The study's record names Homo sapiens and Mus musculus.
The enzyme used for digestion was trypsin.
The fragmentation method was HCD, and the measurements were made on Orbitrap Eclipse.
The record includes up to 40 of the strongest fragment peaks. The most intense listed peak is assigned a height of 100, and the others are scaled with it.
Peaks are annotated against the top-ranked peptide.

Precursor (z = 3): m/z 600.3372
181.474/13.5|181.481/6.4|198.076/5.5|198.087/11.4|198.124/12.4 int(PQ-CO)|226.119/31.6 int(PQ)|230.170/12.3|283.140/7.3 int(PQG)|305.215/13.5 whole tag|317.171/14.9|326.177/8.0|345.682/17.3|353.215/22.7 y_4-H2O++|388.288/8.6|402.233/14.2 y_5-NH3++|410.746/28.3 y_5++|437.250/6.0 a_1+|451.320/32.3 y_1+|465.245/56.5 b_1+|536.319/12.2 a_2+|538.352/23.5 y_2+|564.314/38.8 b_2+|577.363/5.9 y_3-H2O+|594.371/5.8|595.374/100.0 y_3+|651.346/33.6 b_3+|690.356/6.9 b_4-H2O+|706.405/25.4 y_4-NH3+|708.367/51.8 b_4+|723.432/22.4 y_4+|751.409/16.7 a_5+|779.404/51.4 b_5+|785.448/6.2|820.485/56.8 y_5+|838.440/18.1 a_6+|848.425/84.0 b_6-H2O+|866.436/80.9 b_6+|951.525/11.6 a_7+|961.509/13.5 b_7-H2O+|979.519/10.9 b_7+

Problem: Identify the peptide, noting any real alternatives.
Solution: (tmtpro)-C(cam)VSGASLPQGSK(tmtpro) - high, 99%

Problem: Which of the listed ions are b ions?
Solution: b1, b2, b3, b4, b5, b6 and b7.